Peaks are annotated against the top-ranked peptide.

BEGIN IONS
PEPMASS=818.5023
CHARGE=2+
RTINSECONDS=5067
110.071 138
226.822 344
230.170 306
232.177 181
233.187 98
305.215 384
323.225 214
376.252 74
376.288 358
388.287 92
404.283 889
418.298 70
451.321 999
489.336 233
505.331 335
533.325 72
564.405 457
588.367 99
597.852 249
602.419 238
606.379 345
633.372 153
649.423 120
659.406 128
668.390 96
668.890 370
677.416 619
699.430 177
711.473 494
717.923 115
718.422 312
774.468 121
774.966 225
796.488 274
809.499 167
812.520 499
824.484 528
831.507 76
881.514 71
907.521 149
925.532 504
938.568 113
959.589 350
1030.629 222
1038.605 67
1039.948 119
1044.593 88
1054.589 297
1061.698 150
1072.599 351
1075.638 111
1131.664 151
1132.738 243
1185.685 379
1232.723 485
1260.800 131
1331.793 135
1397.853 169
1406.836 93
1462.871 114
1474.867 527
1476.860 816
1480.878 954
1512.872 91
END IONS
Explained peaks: 451.32 (y1 +K[TMTpro]) | 564.41 (y2 +I) | 711.47 (y3 +F) | 812.52 (y4 +T) | 959.59 (y5 +F) | 1030.63 (y6 +A) | 1131.66 (y7 +T) | 1232.72 (y8 +T) | 404.28 (b1 +[TMTpro]-V) | 505.33 (b2 +T) | 606.38 (b3 +T) | 677.42 (b4 +A) | 824.48 (b5 +F) | 925.53 (b6 +T) | 1072.60 (b7 +F) | 1185.69 (b8 +I) | 588.37 (b3-H2O) | 659.41 (b4-H2O) | 907.52 (b6-H2O) | 1054.59 (b7-H2O) | 376.29 (a1) | 649.42 (a4) | 796.49 (a5) | 809.50 (parent-H2O++) | 305.22 (intact tag)
Peptide call: [TMTpro]-VTTAFTFIK[TMTpro] (confidence 99%)
Modified residues: a TMTpro tag on the N-terminus and a TMTpro tag on K9
Chemical formula: C66[13C]14H128N12[15N]4O19
Monoisotopic mass: 1634.9893 Da
Precursor error: +0.5 ppm
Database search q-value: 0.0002

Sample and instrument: Enzyme: trypsin. Data were collected on Orbitrap Fusion Lumos.